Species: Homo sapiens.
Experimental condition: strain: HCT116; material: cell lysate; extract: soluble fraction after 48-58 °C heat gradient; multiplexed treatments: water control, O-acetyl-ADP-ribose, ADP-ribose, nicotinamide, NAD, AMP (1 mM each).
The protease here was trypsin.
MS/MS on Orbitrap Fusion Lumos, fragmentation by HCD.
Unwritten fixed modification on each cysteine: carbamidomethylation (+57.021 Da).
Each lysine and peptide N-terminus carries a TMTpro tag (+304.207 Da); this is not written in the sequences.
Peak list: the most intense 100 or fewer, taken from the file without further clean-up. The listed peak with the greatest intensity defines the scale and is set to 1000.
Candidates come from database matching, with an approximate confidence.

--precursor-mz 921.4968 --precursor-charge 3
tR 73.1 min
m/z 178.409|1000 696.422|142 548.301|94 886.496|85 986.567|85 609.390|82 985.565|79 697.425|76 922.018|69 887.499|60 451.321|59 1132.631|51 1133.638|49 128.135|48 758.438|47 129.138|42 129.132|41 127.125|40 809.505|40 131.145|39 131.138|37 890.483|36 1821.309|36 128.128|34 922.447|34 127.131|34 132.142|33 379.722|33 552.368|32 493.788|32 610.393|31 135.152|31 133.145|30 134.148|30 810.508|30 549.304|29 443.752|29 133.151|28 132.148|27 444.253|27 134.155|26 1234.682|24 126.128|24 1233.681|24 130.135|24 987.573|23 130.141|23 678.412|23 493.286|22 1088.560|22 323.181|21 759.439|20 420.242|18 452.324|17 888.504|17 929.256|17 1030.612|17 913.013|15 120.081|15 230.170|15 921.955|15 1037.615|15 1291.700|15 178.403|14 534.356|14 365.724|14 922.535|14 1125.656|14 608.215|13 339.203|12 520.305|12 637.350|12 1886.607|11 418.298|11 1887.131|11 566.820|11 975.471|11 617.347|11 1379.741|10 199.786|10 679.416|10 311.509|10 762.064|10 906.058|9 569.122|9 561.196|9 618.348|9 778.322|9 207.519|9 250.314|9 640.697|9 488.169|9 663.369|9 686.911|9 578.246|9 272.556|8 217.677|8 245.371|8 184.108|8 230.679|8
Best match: DQPLQVFTGSSSSSDLISGTK (prob. 99%)
Elemental formula: C107[13C]14H198N26[15N]4O42
Matched intensity: 52%
Cleavages seen: 13 of 20
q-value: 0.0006
Protein match: Erbin (ERBIN, Q96RT1)
Precursor neutral mass: 2761.469 Da
Order not fixed by the main ion series: P3-L4, G9-S14, D15-L16
Identified fragments: immonium F at 120.081; reporter ion at 126.128; reporter ion at 127.125; reporter ion at 127.131; reporter ion at 128.128; reporter ion at 128.135; reporter ion at 129.132; reporter ion at 129.138; reporter ion at 130.135; reporter ion at 130.141; reporter ion at 131.138; reporter ion at 131.145; reporter ion at 132.142; reporter ion at 132.148; reporter ion at 133.145; reporter ion at 133.151; reporter ion at 134.148; reporter ion at 134.155; reporter ion at 135.152; int QPL at 339.203; b1 at 420.242; y1 at 451.321; y1 M+1 at 452.324; a2 at 520.305; y2-H2O at 534.356; b2 at 548.301; b2 M+1 at 549.304; y2 at 552.368; y3 at 609.390; y3 M+1 at 610.393; y4-H2O at 678.412; y4-H2O M+1 at 679.416; y4 at 696.422; y4 M+1 at 697.425; b4 at 758.438; b4 M+1 at 759.439; y5 at 809.505; y5 M+1 at 810.508; b5 at 886.496; b5 M+1 at 887.499; b5 M+2 at 888.504; b6 at 985.565; b6 M+1 at 986.567; b6 M+2 at 987.573; y7 at 1037.615; b7 at 1132.631; b7 M+1 at 1133.638; b8 at 1233.681; b8 M+1 at 1234.682